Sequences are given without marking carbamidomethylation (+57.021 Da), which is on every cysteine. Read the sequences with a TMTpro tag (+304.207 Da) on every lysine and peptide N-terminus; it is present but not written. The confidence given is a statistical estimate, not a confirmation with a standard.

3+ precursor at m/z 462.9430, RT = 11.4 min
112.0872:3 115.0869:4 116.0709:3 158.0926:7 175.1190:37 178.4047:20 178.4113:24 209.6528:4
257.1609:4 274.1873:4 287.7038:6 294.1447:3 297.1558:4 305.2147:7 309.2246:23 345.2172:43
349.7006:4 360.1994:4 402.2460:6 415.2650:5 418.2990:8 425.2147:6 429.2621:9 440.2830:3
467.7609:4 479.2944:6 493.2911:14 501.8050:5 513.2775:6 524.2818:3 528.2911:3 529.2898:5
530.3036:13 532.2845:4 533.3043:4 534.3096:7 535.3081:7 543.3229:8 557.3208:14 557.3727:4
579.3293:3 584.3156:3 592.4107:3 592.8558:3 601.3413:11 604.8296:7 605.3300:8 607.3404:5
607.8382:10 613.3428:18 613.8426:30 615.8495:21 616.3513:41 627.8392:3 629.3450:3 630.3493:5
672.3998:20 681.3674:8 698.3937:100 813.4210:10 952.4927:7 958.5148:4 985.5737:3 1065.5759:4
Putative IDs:
  LRDPAQQVR, near certain
Chemical formula: C53[13C]7H104N18[15N]2O17; Monoisotopic mass: 1385.8064 Da; Precursor mass error: +0.6 ppm; Matched intensity: 54%; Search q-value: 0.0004; From protein: Condensin complex subunit 1 (NCAPD2, Q15021)
Ion assignments:
112.0872:3(immonium R-NH3) 115.0869:4(?) 116.0709:3(?) 158.0926:7(y(1)-NH3) 175.1190:37(y(1)) 178.4047:20(?) 178.4113:24(?) 209.6528:4(?)
257.1609:4(y(2)-NH3) 274.1873:4(y(2)) 287.7038:6(b(2)++) 294.1447:3(?) 297.1558:4(internal PAQ) 305.2147:7(cleaved tag) 309.2246:23(?) 345.2172:43(b(3)++)
349.7006:4(y(6)++) 360.1994:4(?) 402.2460:6(y(3)) 415.2650:5(?) 418.2990:8(b(1)) 425.2147:6(internal PAQQ) 429.2621:9(b(5)++) 440.2830:3(?)
467.7609:4(?) 479.2944:6(?) 493.2911:14(b(6)++) 501.8050:5(?) 513.2775:6(y(4)-NH3) 524.2818:3(internal PAQQV) 528.2911:3(?) 529.2898:5(?)
530.3036:13(y(4)) 532.2845:4(?) 533.3043:4(?) 534.3096:7(?) 535.3081:7(?) 543.3229:8(?) 557.3208:14(b(7)++) 557.3727:4(b(2)-NH3)
579.3293:3(?) 584.3156:3(y(5)-NH3) 592.4107:3(?) 592.8558:3(?) 601.3413:11(y(5)) 604.8296:7(?) 605.3300:8(?) 607.3404:5(?)
607.8382:10(?) 613.3428:18(?) 613.8426:30(?) 615.8495:21(?) 616.3513:41(?) 627.8392:3(?) 629.3450:3(?) 630.3493:5(?)
672.3998:20(b(3)-NH3) 681.3674:8(y(6)-NH3) 698.3937:100(y(6)) 813.4210:10(y(7)) 952.4927:7(y(8)-NH3) 958.5148:4(?) 985.5737:3(b(6)) 1065.5759:4(?)

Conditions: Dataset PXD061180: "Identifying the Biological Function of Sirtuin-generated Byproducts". The material is from Homo sapiens. Digest: trypsin. Instrument and fragmentation method: Orbitrap Fusion Lumos, HCD.